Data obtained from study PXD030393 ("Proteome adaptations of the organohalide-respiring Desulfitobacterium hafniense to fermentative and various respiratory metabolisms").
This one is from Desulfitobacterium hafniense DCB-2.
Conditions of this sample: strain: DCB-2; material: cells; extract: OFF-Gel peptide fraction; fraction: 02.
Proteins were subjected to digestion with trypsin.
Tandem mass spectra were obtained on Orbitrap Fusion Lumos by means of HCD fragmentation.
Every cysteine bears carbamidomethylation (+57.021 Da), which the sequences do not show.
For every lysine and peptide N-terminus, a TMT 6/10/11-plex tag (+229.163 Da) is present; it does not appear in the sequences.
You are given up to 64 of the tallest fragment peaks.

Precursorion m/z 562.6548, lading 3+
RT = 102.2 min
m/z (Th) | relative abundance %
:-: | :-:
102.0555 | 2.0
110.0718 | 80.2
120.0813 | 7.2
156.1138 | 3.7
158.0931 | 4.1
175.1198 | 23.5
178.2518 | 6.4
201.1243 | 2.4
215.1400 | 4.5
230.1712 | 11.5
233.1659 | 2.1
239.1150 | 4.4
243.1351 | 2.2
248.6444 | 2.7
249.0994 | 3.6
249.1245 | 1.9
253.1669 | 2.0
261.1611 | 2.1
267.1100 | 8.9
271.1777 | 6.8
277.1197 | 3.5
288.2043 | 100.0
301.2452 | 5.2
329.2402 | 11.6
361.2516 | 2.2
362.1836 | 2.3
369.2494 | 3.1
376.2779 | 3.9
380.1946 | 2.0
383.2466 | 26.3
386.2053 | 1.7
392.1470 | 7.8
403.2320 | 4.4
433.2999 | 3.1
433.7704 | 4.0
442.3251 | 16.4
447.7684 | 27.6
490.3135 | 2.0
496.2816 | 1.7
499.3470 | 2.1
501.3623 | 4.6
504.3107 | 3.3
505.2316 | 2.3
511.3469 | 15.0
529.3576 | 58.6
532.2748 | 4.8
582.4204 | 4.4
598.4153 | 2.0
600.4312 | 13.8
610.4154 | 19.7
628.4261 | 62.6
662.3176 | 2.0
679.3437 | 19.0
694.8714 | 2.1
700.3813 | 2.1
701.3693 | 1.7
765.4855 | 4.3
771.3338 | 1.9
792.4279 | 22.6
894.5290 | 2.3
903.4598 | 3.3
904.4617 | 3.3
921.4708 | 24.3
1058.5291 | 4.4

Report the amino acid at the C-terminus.
R, arginine.

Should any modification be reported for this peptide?
None.

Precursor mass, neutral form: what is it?
1684.943 Da, found by subtracting 1.00728 from the m/z and multiplying the difference by 3.

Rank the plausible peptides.
VLSVHEIFEDIR
P(correct): 0.99
Other contenders: none

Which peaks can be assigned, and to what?
175.1198 [y1], 288.2043 [y2], 403.2320 [y3], 532.2748 [y4], 679.3437 [y5], 792.4279 [y6], 921.4708 [y7], 1058.5291 [y8], 329.2402 [b1], 442.3251 [b2], 529.3576 [b3], 628.4261 [b4], 765.4855 [b5], 383.2466 [b5 2+], 894.5290 [b6], 447.7684 [b6 2+], 504.3107 [b7 2+], 158.0931 [y1-NH3], 271.1777 [y2-NH3], 386.2053 [y3-NH3], 662.3176 [y5-NH3], 903.4598 [y7-H2O], 511.3469 [b3-H2O], 610.4154 [b4-H2O], 301.2452 [a1], 501.3623 [a3], 600.4312 [a4], 201.1243 [int(LS)], 215.1400 [int(EI-CO)], 233.1659 [int(IF-CO)], 239.1150 [int(HE-CO)], 243.1351 [int(EI)], 249.0994 [int(HE-H2O)], 249.1245 [int(FE-CO)], 261.1611 [int(IF)], 267.1100 [int(HE)], 277.1197 [int(FE)], 362.1836 [int(HEI-H2O)], 380.1946 [int(HEI)], 392.1470 [int(FED)], 505.2316 [int(IFED)], 102.0555 [immonium E], 110.0718 [immonium H], 120.0813 [immonium F], 230.1712 [whole tag], 904.4617 [y7-H2O M+1]

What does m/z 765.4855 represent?
What appears at m/z 765.4855 is b5, namely the first 5 residues (VLSVH), charge 1+.

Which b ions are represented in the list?
b1, b2, b3, b4, b5, b6 and b7.

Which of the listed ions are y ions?
y1, y2, y3, y4, y5, y6, y7 and y8.